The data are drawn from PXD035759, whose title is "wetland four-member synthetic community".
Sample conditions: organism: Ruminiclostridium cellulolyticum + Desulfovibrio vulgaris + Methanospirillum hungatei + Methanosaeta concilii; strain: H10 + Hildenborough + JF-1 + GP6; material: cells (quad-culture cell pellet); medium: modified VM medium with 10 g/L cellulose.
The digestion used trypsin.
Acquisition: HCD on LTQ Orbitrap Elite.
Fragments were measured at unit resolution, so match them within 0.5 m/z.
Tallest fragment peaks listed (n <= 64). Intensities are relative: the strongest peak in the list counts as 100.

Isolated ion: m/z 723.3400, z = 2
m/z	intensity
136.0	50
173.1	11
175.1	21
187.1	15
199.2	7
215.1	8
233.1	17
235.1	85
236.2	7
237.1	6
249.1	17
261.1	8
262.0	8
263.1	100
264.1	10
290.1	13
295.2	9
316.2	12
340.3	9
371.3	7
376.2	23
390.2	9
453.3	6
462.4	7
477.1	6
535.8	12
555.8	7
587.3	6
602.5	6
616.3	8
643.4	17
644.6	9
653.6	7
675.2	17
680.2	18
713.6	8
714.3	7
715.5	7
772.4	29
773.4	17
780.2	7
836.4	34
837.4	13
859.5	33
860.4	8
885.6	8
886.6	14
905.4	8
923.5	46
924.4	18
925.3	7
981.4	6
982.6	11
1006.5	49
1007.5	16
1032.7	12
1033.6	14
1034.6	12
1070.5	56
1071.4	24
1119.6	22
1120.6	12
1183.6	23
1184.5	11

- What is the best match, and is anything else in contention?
  VYIFSGVM(+15.99)QDDR
Assignment confidence: firm

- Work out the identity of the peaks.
  imm. Y = 136.0; y1 = 175.1; a2 = 235.1; b2 = 263.1; y2 = 290.1; b3 = 376.2; y6^2 = 390.2; y8-18^2 = 453.3; y8^2 = 462.4; y9^2 = 535.8; y5 = 680.2; prec-18^2 = 714.3; y7 = 836.4; y7+i = 837.4; y8-18 = 905.4; y8 = 923.5; y8+i = 924.4; y9 = 1070.5; y9+i = 1071.4; y10 = 1183.6; y10+i = 1184.5